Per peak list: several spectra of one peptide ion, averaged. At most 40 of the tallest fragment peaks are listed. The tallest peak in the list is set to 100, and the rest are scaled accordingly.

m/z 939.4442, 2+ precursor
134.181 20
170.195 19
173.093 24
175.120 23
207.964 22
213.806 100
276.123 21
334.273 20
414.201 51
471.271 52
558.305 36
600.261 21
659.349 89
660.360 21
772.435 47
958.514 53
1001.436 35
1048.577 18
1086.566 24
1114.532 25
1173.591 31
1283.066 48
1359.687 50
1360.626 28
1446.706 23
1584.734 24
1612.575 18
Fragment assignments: 175.120 y1, 471.271 y4, 558.305 y5, 659.349 y6, 772.435 y7, 958.514 y8, 1086.566 y9, 1173.591 y10, 1359.687 y12, 1446.706 y13, 173.093 b2, 414.201 TSPQ internal, 660.360 y6 isotope
Possible peptides:
1) TAM(+57.02)ASGESQWITSPQAR (0.95)
Modified residues: carbamidomethylation on M3 | Molecular formula: C78H124N24O28S | Calculated monoisotopic mass: 1876.8738 Da | Cleavages seen: 11 of 16 | Taxon: Escherichia coli | Stretches of unproven order: T1-A2, M3-A4, G6-E7, P14-A16

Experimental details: Derived from Escherichia coli. Method used for fragmentation: HCD.